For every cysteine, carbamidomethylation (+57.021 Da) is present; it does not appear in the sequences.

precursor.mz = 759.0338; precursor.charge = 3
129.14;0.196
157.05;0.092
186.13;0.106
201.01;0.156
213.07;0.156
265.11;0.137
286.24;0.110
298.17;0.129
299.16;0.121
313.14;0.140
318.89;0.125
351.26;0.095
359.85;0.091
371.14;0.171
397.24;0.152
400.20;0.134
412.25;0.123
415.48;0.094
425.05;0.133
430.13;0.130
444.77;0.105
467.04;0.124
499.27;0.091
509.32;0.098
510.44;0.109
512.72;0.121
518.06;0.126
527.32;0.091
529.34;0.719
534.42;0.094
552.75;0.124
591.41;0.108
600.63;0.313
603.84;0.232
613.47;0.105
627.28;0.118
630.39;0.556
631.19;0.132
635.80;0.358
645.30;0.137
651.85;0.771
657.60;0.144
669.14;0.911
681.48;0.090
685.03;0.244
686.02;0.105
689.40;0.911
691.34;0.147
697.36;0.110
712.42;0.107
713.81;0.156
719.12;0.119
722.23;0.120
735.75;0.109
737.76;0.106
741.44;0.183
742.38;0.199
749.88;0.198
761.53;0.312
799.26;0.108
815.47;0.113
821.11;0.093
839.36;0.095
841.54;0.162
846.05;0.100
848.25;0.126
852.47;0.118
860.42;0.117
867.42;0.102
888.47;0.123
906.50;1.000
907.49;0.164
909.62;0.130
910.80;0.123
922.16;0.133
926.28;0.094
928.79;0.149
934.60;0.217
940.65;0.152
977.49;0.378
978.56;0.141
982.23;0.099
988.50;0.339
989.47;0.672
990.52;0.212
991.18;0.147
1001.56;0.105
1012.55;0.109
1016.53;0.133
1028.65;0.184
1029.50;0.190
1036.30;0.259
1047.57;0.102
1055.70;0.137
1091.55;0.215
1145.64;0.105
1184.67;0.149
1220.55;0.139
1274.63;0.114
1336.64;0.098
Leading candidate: GKDVGVGVEVDENAFETPQER
Probability correct: 99%
Precursor mass error: +1.4 ppm
Intensity explained: 27%
Bonds covered: 13 of 20
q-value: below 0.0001
Order not fixed by the main ion series: G1-K2, D3-V4, G5-V6, F15-E16, P18-R21
Peaks accounted for:
186.13 b2
286.24 y2-H2O
400.20 b4
529.34 y4
613.47 b7
630.39 y5
631.19 y5 isotope
712.42 b8
741.44 y6-H2O
742.38 y6-NH3
841.54 b9
860.42 y15(2+)
888.47 y7-H2O
906.50 y7
907.49 y7 isotope
940.65 b10
977.49 y8
978.56 y8 isotope
1091.55 y9
1184.67 b12
1220.55 y10

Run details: In terms of species, the sample is from Arabidopsis thaliana. Experimental condition: treatment: CLE45 peptide; material: roots; dose: 20 nM; time: 3 h treatment; extract: anti-GFP immunoprecipitate, gel lane 15-250 kDa. The protease here was trypsin. Measured on Orbitrap Fusion. Low-resolution MS/MS; allow 0.5 m/z on fragment masses.